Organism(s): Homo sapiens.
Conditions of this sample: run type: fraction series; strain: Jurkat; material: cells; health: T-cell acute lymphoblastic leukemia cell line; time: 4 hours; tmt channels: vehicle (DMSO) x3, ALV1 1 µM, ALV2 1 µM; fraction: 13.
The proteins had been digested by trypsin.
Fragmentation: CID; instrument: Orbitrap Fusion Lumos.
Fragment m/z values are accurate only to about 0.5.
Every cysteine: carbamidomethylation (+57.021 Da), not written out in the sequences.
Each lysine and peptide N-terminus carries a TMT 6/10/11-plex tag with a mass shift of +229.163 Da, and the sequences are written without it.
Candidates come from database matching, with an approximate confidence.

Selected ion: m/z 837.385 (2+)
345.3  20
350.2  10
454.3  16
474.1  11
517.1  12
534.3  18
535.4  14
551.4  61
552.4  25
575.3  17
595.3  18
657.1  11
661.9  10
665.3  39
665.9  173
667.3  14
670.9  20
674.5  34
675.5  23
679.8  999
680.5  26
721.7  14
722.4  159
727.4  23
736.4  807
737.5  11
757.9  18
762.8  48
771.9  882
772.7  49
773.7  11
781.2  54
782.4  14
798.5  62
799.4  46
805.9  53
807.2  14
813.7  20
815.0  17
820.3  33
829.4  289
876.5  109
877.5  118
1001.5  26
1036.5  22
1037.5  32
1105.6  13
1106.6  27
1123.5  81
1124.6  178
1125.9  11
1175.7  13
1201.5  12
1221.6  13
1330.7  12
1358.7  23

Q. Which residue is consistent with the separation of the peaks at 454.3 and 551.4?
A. The match is proline (P): gap 97.1, residue mass 97.1.

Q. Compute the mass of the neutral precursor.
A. 1672.755 Da, from (m/z − 1.00728) × 2.

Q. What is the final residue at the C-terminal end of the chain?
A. Asparagine, N.

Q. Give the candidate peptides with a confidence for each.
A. DETVSDCSPHIAN (firm, 99%)

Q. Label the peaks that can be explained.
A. {"y4": 454.3, "y5": 551.4, "y7": 798.5, "y12(2+)": 665.3, "b1": 345.3, "b4": 674.5, "b6": 876.5, "b7": 1036.5, "b8": 1123.5, "b10(2+)": 679.8, "b8-H2O": 1105.6, "b8-NH3": 1106.6, "parent-NH3(2+)": 829.4, "y5 M+1": 552.4}